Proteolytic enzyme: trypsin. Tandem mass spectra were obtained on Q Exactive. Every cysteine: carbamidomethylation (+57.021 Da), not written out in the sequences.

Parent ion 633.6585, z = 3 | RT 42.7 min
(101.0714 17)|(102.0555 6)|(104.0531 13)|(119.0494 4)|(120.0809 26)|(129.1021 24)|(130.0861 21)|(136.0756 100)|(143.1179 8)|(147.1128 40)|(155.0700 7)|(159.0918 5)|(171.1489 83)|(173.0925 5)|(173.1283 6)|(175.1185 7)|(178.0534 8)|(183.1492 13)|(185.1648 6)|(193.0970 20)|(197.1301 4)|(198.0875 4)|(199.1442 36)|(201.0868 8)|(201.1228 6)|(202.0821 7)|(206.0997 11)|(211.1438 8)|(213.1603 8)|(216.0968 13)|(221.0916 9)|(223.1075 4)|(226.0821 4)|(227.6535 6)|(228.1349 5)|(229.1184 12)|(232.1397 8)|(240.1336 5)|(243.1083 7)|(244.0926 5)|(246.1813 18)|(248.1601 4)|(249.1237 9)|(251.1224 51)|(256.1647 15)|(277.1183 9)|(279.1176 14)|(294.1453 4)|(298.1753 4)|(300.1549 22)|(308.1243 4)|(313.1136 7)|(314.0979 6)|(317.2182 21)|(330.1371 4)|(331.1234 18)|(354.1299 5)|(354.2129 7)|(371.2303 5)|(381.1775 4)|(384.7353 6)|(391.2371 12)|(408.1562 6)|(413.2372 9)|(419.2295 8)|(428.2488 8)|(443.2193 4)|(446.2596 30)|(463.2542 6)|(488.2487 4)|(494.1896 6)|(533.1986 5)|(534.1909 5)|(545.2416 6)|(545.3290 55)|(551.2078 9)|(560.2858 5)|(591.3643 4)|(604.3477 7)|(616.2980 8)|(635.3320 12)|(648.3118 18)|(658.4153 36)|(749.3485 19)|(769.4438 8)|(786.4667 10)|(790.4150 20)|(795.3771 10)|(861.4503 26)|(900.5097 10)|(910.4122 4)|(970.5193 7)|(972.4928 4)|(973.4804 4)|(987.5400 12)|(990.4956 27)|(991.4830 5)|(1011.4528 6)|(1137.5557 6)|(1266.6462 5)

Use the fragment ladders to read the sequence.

Precursor m/z 633.6585 at 3+ works out to 1897.954 Da neutral mass.

Here is the y series, read from the C-terminus and starting from water plus a proton (19.018):
y1 147.1128: +128.0950 = K
y2 246.1813: +99.0685 = V
y3 317.2182: +71.0369 = A
y4 446.2596: +129.0414 = E
y5 545.3290: +99.0694 = V
y6 658.4153: +113.0863 = L/I
y7 786.4667: +128.0514 = Q
y8 900.5097: +114.0430 = N
y9 987.5400: +87.0303 = S
End of the y ladder to MH+: 911.42 = a gap, not read here

Series: b; read from: N-terminus; start: a proton (1.007):
b2 199.1442: +198.1369 = tentatively V + V
b3 256.1647: +57.0205 = G
b4 419.2295: +163.0648 = Y
b ion 749.3485: +330.1190 = a gap, not read here

Given the precursor mass, the b ion at 749.3485 and the y ion at 987.5400 break bonds that are 163.08 apart: Y

That gives [198.1369]GY[330.1190]YSNQLVEAVK; these steps do not settle the rest. Each L may be isoleucine.

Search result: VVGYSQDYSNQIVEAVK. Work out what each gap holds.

198.1369 Da is VV, whose residues add up to 198.137.
330.1190 Da is SQD, whose residues add up to 330.118.
Whole peptide: calculated 1897.942 Da, measured 1897.954.

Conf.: fairly high, 90%
Fragment matches: {"y1": 147.1128, "y2": 246.1813, "y3": 317.2182, "y4": 446.2596, "y5": 545.3290, "y6": 658.4153, "y7": 786.4667, "y8": 900.5097, "y9": 987.5400, "b2": 199.1442, "b3": 256.1647, "b4": 419.2295, "b7": 749.3485, "y1-H2O": 129.1021, "y1-NH3": 130.0861, "y4-H2O": 428.2488, "y7-NH3": 769.4438, "y7-H2O(2+)": 384.7353, "y9-NH3": 970.5193, "b5-H2O": 488.2487, "b6-H2O": 616.2980, "a2": 171.1489, "a4": 391.2371, "internal EA-CO": 173.0925, "internal IV-CO": 185.1648, "internal GY-CO": 193.0970, "internal SQ-H2O": 198.0875, "internal EA": 201.0868, "internal VE-CO": 201.1228, "internal SN": 202.0821, "internal IV": 213.1603, "internal SQ": 216.0968, "internal GY": 221.0916, "internal VE": 229.1184, "internal NQ": 243.1083, "internal QD": 244.0926, "internal VEA": 300.1549, "internal GYS": 308.1243, "internal SQD-H2O": 313.1136, "internal SQD": 331.1234, "internal IVEA": 413.2372, "internal YSQD": 494.1896, "imm. Q": 101.0714, "imm. E": 102.0555, "imm. Y": 136.0756}